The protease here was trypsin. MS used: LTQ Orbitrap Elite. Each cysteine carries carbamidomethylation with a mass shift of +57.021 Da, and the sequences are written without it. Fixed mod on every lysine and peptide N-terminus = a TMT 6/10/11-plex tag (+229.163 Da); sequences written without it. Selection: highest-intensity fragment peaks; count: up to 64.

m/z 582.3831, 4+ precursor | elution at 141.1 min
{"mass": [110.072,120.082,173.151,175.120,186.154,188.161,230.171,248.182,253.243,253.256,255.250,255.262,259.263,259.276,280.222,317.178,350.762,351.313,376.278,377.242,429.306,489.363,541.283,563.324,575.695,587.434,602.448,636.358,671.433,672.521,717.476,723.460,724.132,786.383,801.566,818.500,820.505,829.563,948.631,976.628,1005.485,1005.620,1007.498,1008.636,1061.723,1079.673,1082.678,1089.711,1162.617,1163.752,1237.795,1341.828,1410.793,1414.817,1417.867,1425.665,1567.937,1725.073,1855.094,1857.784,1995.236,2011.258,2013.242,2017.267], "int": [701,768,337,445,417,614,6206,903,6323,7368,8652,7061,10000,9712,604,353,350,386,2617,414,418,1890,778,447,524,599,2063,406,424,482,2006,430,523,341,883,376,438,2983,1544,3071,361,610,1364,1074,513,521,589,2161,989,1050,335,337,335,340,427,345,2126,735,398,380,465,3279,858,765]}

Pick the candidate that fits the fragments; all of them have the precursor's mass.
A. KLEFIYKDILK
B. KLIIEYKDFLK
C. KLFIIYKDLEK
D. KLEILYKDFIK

Select A (KLEFIYKDILK). Matched b and y fragment ions: 12 for A, 4 for B, 3 for C and 5 for D.

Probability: 99%
Annotation:
ion	m/z
y1	376.278
y2	489.363
y3	602.448
y4	717.476
y6	1237.795
b1	587.434
b2(2+)	350.762
b3	829.563
b4	976.628
b5	1089.711
b8	1725.073
b8(3+)	575.695
a2	672.521
a3	801.566
a4	948.631
a5	1061.723
prec(2+)	1163.752
internal-YKD	636.358
F immonium	120.082
tag ion	230.171